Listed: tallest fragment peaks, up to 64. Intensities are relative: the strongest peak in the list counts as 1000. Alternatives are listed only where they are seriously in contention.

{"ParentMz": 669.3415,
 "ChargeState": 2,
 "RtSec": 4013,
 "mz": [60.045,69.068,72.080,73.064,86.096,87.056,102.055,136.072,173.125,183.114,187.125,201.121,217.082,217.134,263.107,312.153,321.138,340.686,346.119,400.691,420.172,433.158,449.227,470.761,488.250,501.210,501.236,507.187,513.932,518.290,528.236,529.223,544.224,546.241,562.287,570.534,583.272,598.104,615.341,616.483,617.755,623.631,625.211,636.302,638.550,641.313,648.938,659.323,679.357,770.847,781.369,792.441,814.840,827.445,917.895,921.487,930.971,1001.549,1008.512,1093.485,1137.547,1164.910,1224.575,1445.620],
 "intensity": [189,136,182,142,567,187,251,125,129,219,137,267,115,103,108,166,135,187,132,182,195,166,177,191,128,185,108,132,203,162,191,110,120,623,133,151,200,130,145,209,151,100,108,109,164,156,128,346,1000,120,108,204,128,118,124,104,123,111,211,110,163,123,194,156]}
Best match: ISESEIPFPYR
Assignment confidence: very strong
Modified residues: none; Backbone bonds with an ion: 6 of 10; From protein: DA protein (A0A6C0TJ96); Position in protein: 425-435; Precursor neutral mass: 1336.668 Da
Fragment matches: 60.05 [immonium S]; 86.10 [immonium L/I]; 102.06 [immonium E]; 183.11 [b2-H2O]; 201.12 [b2]; 312.15 [b3-H2O]; 433.16 [int SESE]; 528.24 [b5-H2O]; 546.24 [b5]; 641.31 [b6-H2O]; 659.32 [b6]; 679.36 [y5]; 792.44 [y6]; 921.49 [y7]; 1008.51 [y8]; 1137.55 [y9]; 1224.58 [y10]

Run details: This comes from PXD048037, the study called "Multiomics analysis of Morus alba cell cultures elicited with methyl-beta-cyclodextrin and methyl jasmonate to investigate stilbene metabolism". The sample was taken from Morus alba. Sample details: material: suspension culture cells; extract: total protein, phenol extraction, tryptic digest. The sample was digested using trypsin. Run on 6550 iFunnel Q-TOF LC/MS, fragmented with CID.